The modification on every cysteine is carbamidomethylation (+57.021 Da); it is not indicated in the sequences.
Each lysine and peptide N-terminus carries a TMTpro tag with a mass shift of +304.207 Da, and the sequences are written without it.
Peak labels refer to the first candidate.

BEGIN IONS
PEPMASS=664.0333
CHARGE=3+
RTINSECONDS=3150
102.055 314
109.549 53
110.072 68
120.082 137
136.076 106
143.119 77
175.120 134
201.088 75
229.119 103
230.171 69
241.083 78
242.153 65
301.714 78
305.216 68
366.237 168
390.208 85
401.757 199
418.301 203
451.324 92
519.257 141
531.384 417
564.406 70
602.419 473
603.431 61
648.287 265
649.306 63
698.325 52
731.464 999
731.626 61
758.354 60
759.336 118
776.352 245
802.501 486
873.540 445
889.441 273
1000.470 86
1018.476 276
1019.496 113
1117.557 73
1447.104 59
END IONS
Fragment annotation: 175.120 (y1 +R), 390.208 (y3 +NT), 519.257 (y4 +E), 648.287 (y5 +E), 776.352 (y6 +Q), 889.441 (y7 +L), 1018.476 (y8 +E), 1117.557 (y9 +V), 418.301 (b1 +L), 531.384 (b2 +L), 602.419 (b3 +A), 731.464 (b4 +E), 802.501 (b5 +A), 873.540 (b6 +A), 758.354 (y6-H2O), 759.336 (y6-NH3), 1000.470 (y8-H2O), 201.088 (AE internal), 229.119 (VE internal), 102.055 (imm(E)), 305.216 (whole tag)
Top candidate: LLAEAAVELQEENTR
Conf.: very high, 99%
Chemical formula: C79[13C]7H145N21[15N]2O30; Mass error: +3.9 ppm; Bonds covered: 13 of 14; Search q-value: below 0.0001; Taxon: Mus musculus; Observed mass: 1989.078 Da; Order not fixed by the main ion series: N13-T14

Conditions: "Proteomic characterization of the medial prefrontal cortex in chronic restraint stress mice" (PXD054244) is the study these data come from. The sample comes from Mus musculus. Sample conditions: material: medial prefrontal cortex. The peptides come from proteins digested with trypsin. The instrument used was Orbitrap Fusion Lumos.